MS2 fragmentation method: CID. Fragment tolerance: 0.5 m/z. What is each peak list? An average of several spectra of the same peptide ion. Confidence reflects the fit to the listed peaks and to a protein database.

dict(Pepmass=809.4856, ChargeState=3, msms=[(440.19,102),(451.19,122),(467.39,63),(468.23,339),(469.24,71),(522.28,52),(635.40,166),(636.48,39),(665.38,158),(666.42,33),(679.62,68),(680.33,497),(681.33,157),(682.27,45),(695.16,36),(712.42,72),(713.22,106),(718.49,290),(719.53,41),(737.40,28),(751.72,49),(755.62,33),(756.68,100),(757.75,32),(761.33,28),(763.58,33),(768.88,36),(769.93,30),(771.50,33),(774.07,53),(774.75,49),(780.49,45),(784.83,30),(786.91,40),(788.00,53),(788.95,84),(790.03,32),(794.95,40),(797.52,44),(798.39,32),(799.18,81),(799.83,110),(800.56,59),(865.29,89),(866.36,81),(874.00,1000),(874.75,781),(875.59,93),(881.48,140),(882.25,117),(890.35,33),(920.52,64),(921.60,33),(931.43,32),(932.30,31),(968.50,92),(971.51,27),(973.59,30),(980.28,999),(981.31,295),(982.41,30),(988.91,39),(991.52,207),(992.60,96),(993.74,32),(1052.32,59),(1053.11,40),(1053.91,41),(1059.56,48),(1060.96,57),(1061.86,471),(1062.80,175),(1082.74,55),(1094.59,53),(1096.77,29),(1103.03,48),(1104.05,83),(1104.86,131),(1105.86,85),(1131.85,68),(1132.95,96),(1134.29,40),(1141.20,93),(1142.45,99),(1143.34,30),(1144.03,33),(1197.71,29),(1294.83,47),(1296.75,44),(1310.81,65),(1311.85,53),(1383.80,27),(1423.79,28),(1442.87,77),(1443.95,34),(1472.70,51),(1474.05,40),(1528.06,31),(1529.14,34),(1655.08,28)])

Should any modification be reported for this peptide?
Yes, as follows: an iTRAQ 8-plex tag on the N-terminus, an iTRAQ 8-plex tag on K7 and an iTRAQ 8-plex tag on K13.

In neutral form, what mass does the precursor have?
M = (m/z − 1.00728) × 3 = 2425.435 Da.

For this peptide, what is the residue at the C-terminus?
Lysine, written K.

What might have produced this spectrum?
(+304.21)-YPDPLIK(+304.21)PNDTIK(+304.21) (prob. 99%)

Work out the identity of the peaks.
* 874.00 = y10++
* 980.28 = y12++
* 680.33 = b3+
* 468.23 = b1+
* 718.49 = b7++
* 991.52 = y6+
* 665.38 = y3+
* 681.33 = b3+ 13C
* 881.48 = b10++
* 451.19 = y1+
* 440.19 = a1+
* 992.60 = y6+ 13C
* 712.42 = y7++
* 469.24 = b1+ 13C
* 780.49 = y4+
* 666.42 = y3+ 13C
* 890.35 = b5+
* 1423.79 = y7+

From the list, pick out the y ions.
y1, y3, y4, y6, y7, y10 and y12.

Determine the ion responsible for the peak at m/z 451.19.
m/z: 451.19 | Ion: y1+ | Description: the last residue (K), charge 1+

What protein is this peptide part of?
Small ribosomal subunit protein eS4z (RPS4A, Q93VH9), residues 149 to 161 (not unique: other genes encoding it, 2).

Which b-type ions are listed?
b1, b3, b5, b7 and b10.